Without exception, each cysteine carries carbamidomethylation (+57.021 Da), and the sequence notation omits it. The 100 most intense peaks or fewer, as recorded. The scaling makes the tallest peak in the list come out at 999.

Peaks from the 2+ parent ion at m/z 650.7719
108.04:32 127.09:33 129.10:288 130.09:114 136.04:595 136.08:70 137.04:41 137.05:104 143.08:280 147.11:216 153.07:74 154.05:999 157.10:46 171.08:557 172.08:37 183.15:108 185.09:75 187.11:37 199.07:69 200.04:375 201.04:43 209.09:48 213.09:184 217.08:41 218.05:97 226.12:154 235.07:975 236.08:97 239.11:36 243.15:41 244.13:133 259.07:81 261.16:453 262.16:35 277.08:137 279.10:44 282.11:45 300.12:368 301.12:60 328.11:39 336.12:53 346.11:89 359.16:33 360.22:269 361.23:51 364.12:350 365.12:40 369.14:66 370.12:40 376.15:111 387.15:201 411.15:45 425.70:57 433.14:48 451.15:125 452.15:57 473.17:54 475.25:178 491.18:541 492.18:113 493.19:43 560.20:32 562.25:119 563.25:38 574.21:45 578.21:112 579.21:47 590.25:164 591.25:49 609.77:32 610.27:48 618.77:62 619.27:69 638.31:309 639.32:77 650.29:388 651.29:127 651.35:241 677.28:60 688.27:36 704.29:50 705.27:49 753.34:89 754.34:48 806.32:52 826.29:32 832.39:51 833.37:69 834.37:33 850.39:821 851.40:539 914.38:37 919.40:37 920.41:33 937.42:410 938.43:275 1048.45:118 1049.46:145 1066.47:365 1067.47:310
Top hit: SM(+15.99)ESPDYDVNK 99%
PTMs: oxidation on M2; Chemical formula: C53H81N13O23S; Calculated mass: 1299.5289 Da; Share of listed intensity explained: 68%; Bond coverage: 9 of 10; Precursor neutral mass: 1299.529 Da; Residues the ladder does not order: S1-M2
What each peak is: 129.10 (y1-H2O); 130.09 (y1-NH3); 136.08 (Y immonium); 147.11 (y1); 157.10 (internal-SP-CO); 171.08 (b2-CH4SO); 172.08 (b2-CH4SO 13C); 185.09 (internal-SP); 199.07 (internal-ES-H2O); 213.09 (internal-PD); 217.08 (internal-ES); 235.07 (b2); 236.08 (b2 13C); 243.15 (y2-H2O); 244.13 (y2-NH3); 259.07 (internal-M(+15.99)E-H2O); 261.16 (y2); 262.16 (y2 13C); 277.08 (internal-M(+15.99)E); 279.10 (internal-DY); 300.12 (b3-CH4SO); 301.12 (b3-CH4SO 13C); 336.12 (a3); 346.11 (b3-H2O); 360.22 (y3); 361.23 (y3 13C); 364.12 (b3); 365.12 (b3 13C); 376.15 (internal-PDY); 387.15 (b4-CH4SO); 425.70 (y7++); 433.14 (b4-H2O); 451.15 (b4); 452.15 (b4 13C); 475.25 (y4); 491.18 (internal-PDYD); 492.18 (internal-PDYD 13C); 493.19 (internal-DYDV); 590.25 (internal-PDYDV); 591.25 (internal-PDYDV 13C); 618.77 (parent-CH4SO++); 619.27 (parent-CH4SO++ 13C); 638.31 (y5); 639.32 (y5 13C); 704.29 (internal-PDYDVN); 753.34 (y6); 754.34 (y6 13C); 826.29 (b7); 832.39 (y7-H2O); 833.37 (y7-NH3); 834.37 (y7-NH3 13C); 850.39 (y7); 851.40 (y7 13C); 937.42 (y8); 938.43 (y8 13C); 1048.45 (y9-H2O); 1049.46 (y9-H2O 13C); 1066.47 (y9); 1067.47 (y9 13C)

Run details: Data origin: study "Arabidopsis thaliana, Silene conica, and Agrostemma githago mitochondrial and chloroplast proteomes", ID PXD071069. Sample conditions: organism: Arabidopsis thaliana; strain: Col-0; material: purified chloroplasts from rosette leaves; time: about 9 weeks after sowing; medium: potting mix, short day (10 h light); extract: PreOmics iST lysis, S-trap tryptic digest. Enzyme used for proteolysis: trypsin. The spectra come from Q Exactive HF, and fragmentation was by HCD.